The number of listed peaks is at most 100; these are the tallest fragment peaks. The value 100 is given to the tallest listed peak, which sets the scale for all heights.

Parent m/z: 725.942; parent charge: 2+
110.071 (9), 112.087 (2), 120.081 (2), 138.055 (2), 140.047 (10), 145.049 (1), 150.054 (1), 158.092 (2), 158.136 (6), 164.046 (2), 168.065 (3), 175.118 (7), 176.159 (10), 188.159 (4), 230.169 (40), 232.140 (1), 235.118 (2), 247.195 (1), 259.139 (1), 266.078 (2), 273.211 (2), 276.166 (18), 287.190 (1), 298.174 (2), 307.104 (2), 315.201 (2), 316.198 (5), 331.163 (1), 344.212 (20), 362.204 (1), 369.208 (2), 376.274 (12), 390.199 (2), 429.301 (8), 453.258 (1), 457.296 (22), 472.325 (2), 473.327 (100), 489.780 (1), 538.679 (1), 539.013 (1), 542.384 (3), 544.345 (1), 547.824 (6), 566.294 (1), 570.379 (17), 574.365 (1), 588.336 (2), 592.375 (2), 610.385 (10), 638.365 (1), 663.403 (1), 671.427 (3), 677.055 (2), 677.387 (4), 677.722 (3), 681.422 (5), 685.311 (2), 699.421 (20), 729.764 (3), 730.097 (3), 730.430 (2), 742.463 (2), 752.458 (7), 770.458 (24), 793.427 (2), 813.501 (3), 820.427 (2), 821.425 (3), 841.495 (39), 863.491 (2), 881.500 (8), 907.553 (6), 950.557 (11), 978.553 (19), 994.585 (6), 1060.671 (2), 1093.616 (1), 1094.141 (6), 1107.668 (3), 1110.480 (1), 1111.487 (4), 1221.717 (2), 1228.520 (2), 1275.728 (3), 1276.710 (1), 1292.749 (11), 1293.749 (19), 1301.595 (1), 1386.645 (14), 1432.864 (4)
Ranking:
1. [TMT6plex]-NLIEAAHPK[TMT6plex] | confident, 99%
Mods: a TMT 6/10/11-plex tag on the N-terminus and a TMT 6/10/11-plex tag on K9
Chemical formula: C60[13C]8H113N15[15N]2O17
Theoretical neutral mass: 1449.8709 Da
Backbone bonds with an ion: 8 of 8
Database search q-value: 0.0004
Protein: Actin-interacting protein 1 (NEMVEDRAFT_v1g164461, A7RZB4)
Organism: Nematostella vectensis
Residues whose order the peaks leave open: none
Marked peaks: 376.274 (y1); 473.327 (y2); 610.385 (y3); 681.422 (y4); 752.458 (y5); 881.500 (y6); 994.585 (y7); 1107.668 (y8); 344.212 (b1); 457.296 (b2); 570.379 (b3); 699.421 (b4); 770.458 (b5); 841.495 (b6); 978.553 (b7); 489.780 (b7^2); 592.375 (y3-H2O); 863.491 (y6-H2O); 429.301 (a2); 542.384 (a3); 671.427 (a4); 742.463 (a5); 813.501 (a6); 950.557 (a7); 235.118 (int. HP); 110.071 (imm(H)); 230.169 (cleaved tag)

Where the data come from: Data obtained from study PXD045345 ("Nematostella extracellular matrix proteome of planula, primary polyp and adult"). The sample comes from Nematostella vectensis. Sample details: material: decellularized mesoglea (extracellular matrix). For digestion, trypsin was used. Instrument | Q Exactive.